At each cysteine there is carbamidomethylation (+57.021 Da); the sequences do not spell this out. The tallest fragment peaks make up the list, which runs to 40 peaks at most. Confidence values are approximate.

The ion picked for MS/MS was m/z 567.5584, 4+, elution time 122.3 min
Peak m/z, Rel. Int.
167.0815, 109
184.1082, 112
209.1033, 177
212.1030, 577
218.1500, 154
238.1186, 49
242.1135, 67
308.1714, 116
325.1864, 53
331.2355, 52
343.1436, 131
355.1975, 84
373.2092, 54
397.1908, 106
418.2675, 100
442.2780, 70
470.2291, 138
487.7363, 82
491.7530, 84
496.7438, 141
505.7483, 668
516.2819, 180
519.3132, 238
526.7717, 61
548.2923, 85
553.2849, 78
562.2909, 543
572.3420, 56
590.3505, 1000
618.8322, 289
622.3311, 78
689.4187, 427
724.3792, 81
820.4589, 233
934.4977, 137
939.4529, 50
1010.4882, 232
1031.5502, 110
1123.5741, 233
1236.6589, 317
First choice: AHVKGESTEALLPNMVATSLAK, 0.99
Elemental formula: C98H167N27O32S | Monoisotopic mass: 2266.1991 Da | Intensity explained: 91% | Backbone bonds with an ion: 15 of 21 | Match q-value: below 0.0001 | Protein match: Glycine--tRNA ligase beta subunit (glyS, P67031) | Species: Escherichia coli | Measured neutral mass: 2266.204 Da | Order taken from the database: A1-H2, K4-E6, S7-E9, A21-K22
What each peak is: 218.1500 y2; 331.2355 y3; 418.2675 y4; 519.3132 y5; 590.3505 y6; 689.4187 y7; 820.4589 y8; 934.4977 y9; 1031.5502 y10; 516.2819 y10^2; 209.1033 b2; 308.1714 b3; 622.3311 b6; 939.4529 b9; 470.2291 b9^2; 1010.4882 b10; 505.7483 b10^2; 1123.5741 b11; 562.2909 b11^2; 1236.6589 b12; 618.8322 b12^2; 724.3792 b14^2; 572.3420 y6-H2O; 397.1908 b8-NH3^2; 496.7438 b10-H2O^2; 553.2849 b11-H2O^2; 184.1082 int PN-CO; 212.1030 int PN; 325.1864 int LPN; 343.1436 int PNM; 373.2092 int ATSL

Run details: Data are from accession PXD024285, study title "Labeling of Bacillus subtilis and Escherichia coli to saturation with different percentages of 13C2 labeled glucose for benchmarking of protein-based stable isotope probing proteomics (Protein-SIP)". Organisms in this study: Escherichia coli and Bacillus subtilis subsp. subtilis 6051-HGW. Sample conditions: strain: K12; material: cells; medium: M9 minimal medium with glucose; treatment: glucose-2-13C labeling; dose: 0% 13C2 glucose (natural abundance). Enzyme used for proteolysis: trypsin. Note that the data were acquired on Q Exactive Plus with HCD fragmentation.